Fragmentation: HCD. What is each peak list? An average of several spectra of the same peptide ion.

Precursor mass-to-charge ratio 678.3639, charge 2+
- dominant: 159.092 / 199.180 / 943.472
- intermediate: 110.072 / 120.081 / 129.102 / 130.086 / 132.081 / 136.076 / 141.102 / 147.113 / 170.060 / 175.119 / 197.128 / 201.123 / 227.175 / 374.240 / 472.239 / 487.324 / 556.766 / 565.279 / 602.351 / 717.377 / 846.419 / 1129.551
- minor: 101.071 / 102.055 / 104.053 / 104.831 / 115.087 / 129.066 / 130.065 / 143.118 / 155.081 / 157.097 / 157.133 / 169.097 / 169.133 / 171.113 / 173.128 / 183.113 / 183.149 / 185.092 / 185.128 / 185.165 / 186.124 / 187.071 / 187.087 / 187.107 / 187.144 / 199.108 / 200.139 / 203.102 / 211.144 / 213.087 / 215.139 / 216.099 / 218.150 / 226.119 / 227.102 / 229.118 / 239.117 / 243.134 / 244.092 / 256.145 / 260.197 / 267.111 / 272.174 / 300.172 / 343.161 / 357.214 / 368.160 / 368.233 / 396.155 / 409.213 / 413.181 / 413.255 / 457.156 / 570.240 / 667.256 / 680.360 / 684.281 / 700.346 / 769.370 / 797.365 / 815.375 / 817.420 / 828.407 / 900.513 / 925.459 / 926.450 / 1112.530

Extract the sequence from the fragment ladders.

The precursor is at m/z 678.3639, its charge is 2+, and its neutral mass is 1354.713 Da.

y ladder, starting at 19.018 for water plus a proton, read from the C-terminus:
y1 147.113: +128.095 = K
y2 260.197: +113.084 = L/I
y3 374.240: +114.043 = N
y4 487.324: +113.084 = L/I
y5 602.351: +115.027 = D
y6 717.377: +115.026 = possibly D
y7 846.419: +129.042 = E
y8 943.472: +97.053 = P
y9 1129.551: +186.079 = W
Final y -> MH+: 226.17 = possibly L/I + L/I

The b ladder begins at 1.007 (a proton) and is read from the N-terminus:
b2 227.175: +226.168 = possibly L/I + L/I
b3 413.255: +186.080 = W

These steps get as far as <gap 226.168>WPE<gap 115.026>DLNLK, leaving the gaps open. L stands for leucine or isoleucine, which have the same mass.

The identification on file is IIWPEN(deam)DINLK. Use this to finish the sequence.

- II: calculated 226.168, observed 226.168
- N(deam): calculated 115.027, observed 115.026
The whole peptide comes to 1354.713 Da, against 1354.713 measured.

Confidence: 99%
Annotated peaks: imm. W (159.092); y_8 (943.472); a_2 (199.180); y_1-H2O (129.102); b_2 (227.175); y_6 (717.377); y_8++ (472.239); y_1 (147.113); y_9 (1129.551); y_9++ (565.279); y_1-NH3 (130.086); y_5 (602.351); y_4 (487.324); y_7 (846.419); internal-DI-CO (201.123); y_9-NH3++ (556.766); y_3 (374.240); internal-PE (227.102); internal-PEN(deam)D (457.156); y_8-H2O (925.459); y_2 (260.197); imm. E (102.055); y_8-NH3 (926.450); b_3 (413.255); internal-PEN(deam)DIN (684.281); y_7-H2O (828.407); internal-PE-CO (199.108); internal-IW-CO (272.174); internal-DI (229.118); internal-IW (300.172); internal-PEN(deam)DI (570.240); y_9-NH3 (1112.530); y_3-NH3 (357.214); internal-WPE (413.181); y_6-NH3 (700.346); internal-DIN (343.161)